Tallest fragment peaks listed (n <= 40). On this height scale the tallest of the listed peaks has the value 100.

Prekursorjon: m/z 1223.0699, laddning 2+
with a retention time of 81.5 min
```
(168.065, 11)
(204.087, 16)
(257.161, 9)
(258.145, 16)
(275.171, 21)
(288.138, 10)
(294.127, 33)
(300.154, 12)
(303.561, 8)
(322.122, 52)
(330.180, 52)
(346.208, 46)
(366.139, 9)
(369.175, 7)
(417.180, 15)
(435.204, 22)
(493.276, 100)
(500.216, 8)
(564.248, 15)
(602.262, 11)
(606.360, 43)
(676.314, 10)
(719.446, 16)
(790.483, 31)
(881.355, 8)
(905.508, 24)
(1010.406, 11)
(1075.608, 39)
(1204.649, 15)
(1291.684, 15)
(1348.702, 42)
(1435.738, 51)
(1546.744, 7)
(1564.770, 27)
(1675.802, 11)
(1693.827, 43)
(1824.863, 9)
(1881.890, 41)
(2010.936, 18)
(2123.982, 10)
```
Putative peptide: FC(pam)LEGMEESGSEGLDALIFAQK
Assignment confidence: 0.99
Modified residues: propionamide on C2; Molecular formula: C106H165N25O37S2; Calculated mass: 2444.1240 Da; Share of listed intensity explained: 84%; Cleavages seen: 18 of 21; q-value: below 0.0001
Identified fragments:
* 257.161 = y2-H2O
* 258.145 = y2-NH3
* 275.171 = y2
* 288.138 = internal C(pam)L
* 294.127 = a2
* 300.154 = internal LEG
* 322.122 = b2
* 346.208 = y3
* 417.180 = internal C(pam)LE
* 435.204 = b3
* 493.276 = y4
* 564.248 = b4
* 606.360 = y5
* 719.446 = y6
* 790.483 = y7
* 881.355 = b7
* 905.508 = y8
* 1010.406 = b8
* 1075.608 = y10
* 1204.649 = y11
* 1291.684 = y12
* 1348.702 = y13
* 1435.738 = y14
* 1564.770 = y15
* 1675.802 = y16-H2O
* 1693.827 = y16
* 1824.863 = y17
* 1881.890 = y18
* 2010.936 = y19

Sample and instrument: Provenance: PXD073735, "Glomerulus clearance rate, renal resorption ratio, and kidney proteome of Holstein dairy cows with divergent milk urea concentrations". The sample under study is from Bos taurus. Proteins were proteolysed with trypsin. Acquired on Q Exactive HF.